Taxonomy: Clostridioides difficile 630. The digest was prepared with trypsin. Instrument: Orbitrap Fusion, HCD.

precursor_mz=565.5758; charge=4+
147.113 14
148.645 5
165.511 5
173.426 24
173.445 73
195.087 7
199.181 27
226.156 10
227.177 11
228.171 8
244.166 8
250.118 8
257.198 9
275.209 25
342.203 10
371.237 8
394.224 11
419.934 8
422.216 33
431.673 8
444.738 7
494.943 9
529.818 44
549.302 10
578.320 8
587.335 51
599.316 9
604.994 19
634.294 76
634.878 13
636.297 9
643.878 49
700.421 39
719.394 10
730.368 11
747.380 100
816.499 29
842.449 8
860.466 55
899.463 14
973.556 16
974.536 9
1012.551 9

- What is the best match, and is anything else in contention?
  HGNLPDLILLDGGKGQVSAVKK
Assignment confidence: 0.99
Alternative assignments: none in contention

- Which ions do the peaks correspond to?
  - y1, 147.11
- b2, 195.09
- int(LI-CO), 199.18
- int(LI), 227.18
- int(VK), 228.17
- y2-H2O, 257.20
- y2, 275.21
- int(DLI), 342.20
- y7-H2O++, 371.24
- a4, 394.22
- b4, 422.22
- y11++, 529.82
- y12-H2O++, 578.32
- y12++, 587.34
- b6, 634.29
- y13-H2O++, 634.88
- y13++, 643.88
- y14++, 700.42
- b7, 747.38
- y8, 816.50
- b8-H2O, 842.45
- b8, 860.47
- b18-NH3++, 899.46
- b9, 973.56